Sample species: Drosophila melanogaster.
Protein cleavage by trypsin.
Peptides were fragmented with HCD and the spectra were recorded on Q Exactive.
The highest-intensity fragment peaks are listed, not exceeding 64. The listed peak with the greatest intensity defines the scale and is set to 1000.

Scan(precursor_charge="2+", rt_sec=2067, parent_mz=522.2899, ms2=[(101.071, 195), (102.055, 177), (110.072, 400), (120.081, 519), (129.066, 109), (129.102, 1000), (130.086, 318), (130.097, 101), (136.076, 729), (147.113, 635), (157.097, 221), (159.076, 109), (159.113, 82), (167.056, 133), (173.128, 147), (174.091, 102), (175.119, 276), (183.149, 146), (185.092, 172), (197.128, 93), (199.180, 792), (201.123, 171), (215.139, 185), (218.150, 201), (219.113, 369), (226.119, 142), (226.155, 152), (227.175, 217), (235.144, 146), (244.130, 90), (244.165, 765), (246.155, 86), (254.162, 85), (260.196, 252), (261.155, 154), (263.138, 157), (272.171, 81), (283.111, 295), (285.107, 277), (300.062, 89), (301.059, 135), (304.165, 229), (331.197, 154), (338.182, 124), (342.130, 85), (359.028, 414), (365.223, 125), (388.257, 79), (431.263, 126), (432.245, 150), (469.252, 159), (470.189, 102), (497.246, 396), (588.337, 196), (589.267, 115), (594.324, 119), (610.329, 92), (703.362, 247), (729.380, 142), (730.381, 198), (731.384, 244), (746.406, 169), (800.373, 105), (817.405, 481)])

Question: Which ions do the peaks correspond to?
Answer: y1-H2O = 129.102 | y1-NH3 = 130.086 | y1 = 147.113 | a2 = 157.097 | b2 = 185.092 | y2-H2O = 226.155 | y2 = 244.165 | y4 = 432.245 | b6-H2O = 594.324 | y7-NH3 = 729.380 | y7 = 746.406

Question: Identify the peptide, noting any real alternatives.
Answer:
1. SPLSINSTPK (confidence 0.98)